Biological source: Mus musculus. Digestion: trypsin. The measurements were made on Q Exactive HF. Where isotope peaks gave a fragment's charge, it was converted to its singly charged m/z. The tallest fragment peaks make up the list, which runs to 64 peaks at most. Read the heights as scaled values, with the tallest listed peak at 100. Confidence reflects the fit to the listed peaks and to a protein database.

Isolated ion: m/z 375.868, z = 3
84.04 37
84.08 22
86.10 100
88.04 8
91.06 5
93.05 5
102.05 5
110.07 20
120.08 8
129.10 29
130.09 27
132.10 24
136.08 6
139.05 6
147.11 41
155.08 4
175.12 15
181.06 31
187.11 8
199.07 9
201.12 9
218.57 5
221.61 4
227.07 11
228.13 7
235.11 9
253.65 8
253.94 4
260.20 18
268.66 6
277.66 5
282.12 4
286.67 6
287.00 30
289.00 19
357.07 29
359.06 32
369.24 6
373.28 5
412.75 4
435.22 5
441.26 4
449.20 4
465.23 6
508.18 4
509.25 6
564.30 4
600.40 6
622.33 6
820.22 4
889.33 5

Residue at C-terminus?
K, lysine.

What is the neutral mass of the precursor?
The expression (m/z − 1.00728) × 3 evaluates to 1124.582 Da.

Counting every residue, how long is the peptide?
The peptide is 10 residues long.

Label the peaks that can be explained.
y1 +K (147.11), y2 +I (260.20), y3 +I (373.28), y5 +IN (600.40), y6++ +H (369.24), y7++ +S (412.75), y8++ +G (441.26), y1-H2O (129.10), y1-NH3 (130.09), b2-H2O (227.07), b5-H2O (508.18), a1 (102.05), GSH internal (282.12), imm(E-H2O) (84.04), imm(K-NH3) (84.08), imm(L/I) (86.10), imm(D) (88.04), imm(H) (110.07)

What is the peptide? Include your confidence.
* EDGSHINIIK: very strong, 99%

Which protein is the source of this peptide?
Serine protease inhibitor Kazal-type 2 (Spink2, Q8BMY7), residues 73 to 82.

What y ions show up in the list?
y1, y2, y3, y5, y6, y7 and y8.